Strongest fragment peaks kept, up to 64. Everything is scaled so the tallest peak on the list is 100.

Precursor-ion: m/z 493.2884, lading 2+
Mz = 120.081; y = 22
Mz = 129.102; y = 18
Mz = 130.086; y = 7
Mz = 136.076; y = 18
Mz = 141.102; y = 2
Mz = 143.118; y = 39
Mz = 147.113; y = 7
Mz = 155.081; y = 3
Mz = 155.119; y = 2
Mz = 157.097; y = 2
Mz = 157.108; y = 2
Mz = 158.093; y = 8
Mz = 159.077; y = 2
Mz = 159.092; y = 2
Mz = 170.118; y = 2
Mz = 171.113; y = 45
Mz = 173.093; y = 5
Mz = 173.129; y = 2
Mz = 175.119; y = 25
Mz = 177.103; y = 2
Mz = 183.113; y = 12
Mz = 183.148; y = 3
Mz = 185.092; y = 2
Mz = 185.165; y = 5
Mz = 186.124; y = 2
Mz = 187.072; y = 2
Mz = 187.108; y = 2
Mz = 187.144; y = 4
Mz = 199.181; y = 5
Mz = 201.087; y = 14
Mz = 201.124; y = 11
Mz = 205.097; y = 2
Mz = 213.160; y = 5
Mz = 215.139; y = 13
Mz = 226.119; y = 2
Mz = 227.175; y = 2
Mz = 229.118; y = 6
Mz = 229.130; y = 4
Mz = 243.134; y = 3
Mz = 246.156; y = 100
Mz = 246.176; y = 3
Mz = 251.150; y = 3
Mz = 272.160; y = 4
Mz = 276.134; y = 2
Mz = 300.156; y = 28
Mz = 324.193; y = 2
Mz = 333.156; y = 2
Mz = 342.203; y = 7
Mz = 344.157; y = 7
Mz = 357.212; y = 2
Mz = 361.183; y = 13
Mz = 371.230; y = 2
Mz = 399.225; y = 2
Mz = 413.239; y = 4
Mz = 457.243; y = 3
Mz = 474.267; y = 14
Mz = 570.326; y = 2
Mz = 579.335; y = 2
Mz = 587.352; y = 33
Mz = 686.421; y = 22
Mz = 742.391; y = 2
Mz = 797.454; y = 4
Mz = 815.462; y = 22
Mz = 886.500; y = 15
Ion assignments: [(143.118, "a2"), (157.108, "y1-H2O"), (158.093, "y1-NH3"), (159.077, "int. DA-CO"), (171.113, "b2"), (173.093, "int. AE-CO"), (175.119, "y1"), (185.165, "int. VL-CO"), (187.072, "int. DA"), (199.181, "int. LI-CO"), (201.087, "int. AE"), (201.124, "int. EV-CO"), (213.160, "int. VL"), (227.175, "int. LI"), (229.118, "int. EV"), (229.130, "y2-NH3"), (246.156, "y2"), (272.160, "a3"), (300.156, "b3"), (324.193, "int. EVL-H2O"), (342.203, "int. EVL"), (344.157, "y3-NH3"), (361.183, "y3"), (371.230, "a4"), (399.225, "b4"), (413.239, "int. AEVL"), (457.243, "y4-NH3"), (474.267, "y4"), (570.326, "y5-NH3"), (587.352, "y5"), (686.421, "y6"), (797.454, "y7-H2O"), (815.462, "y7"), (886.500, "y8")]
Peptide matches:
1. VAEVLIDAR	99%
Mass error: +1.9 ppm
Intensity explained: 76%
Bond coverage: 8 of 8
Taxon: Treponema denticola
Measured neutral mass: 984.562 Da

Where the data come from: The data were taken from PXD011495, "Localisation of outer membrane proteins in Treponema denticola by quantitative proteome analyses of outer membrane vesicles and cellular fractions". The sample was obtained from Treponema denticola ATCC 35405. Experimental condition: strain: ATCC 35405. Proteins were cut into peptides with trypsin. Mass spectrometer Q Exactive, fragmentation HCD.